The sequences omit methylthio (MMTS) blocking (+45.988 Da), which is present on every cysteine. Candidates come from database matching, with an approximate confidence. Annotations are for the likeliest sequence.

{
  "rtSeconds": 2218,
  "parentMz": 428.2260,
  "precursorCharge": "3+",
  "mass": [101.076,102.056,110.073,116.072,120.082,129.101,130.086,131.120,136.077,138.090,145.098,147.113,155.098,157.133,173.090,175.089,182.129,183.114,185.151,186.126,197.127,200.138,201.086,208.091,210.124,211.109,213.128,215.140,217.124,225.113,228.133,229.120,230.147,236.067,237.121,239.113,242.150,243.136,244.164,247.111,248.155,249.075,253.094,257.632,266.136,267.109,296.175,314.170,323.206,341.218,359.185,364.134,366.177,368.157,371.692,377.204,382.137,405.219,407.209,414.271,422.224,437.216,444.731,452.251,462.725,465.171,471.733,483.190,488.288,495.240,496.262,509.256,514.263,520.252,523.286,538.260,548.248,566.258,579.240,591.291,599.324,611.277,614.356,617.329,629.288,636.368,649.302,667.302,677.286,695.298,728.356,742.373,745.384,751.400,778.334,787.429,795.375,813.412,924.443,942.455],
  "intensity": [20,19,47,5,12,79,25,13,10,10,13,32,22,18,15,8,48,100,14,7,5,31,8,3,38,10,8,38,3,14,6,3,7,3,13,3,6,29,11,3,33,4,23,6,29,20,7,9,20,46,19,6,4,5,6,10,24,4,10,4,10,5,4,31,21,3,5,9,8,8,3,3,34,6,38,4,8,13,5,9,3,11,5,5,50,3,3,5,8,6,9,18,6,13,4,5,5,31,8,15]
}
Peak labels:
147.113 → y1 +K
377.204 → y3 +ET
514.263 → y4 +H
257.632 → y4^2+
629.288 → y5 +D
742.373 → y6 +I
371.692 → y6^2+
813.412 → y7 +A
407.209 → y7^2+
942.455 → y8 +E
471.733 → y8^2+
228.133 → b2 +QV
341.218 → b3 +I
129.101 → y1-H2O
130.086 → y1-NH3
230.147 → y2-H2O
116.072 → y2-NH3^2+
611.277 → y5-H2O
924.443 → y8-H2O
462.725 → y8-H2O^2+
210.124 → b2-H2O
211.109 → b2-NH3
323.206 → b3-H2O
452.251 → b4-H2O
523.286 → b5-H2O
636.368 → b6-H2O
751.400 → b7-H2O
444.731 → b8-H2O^2+
509.256 → b9-H2O^2+
200.138 → a2
422.224 → p-H2O^3+
314.170 → internal IEA
366.177 → internal IDH
368.157 → internal HET
382.137 → internal DHE
437.216 → internal AIDH
102.056 → Imm-E
110.073 → Imm-H
Interpretation: QVIEAIDHETK
Reliability: very strong, 99%
Not ruled out: none close
Modifications: none
Formula: C55H91N15O20
Matched intensity: 50%
Bond coverage: 8 of 10
Source protein: Major latex (LOC102582960, M1AFT2)
Protein positions: 71-81
Taxon: Solanum tuberosum
Measured neutral mass: 1281.656 Da

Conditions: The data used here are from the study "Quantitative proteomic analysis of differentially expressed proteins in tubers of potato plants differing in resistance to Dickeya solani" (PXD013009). The sample under study is from Solanum tuberosum. Sample conditions: material: tuber tissue. Protease: trypsin. These spectra were measured on Q Exactive.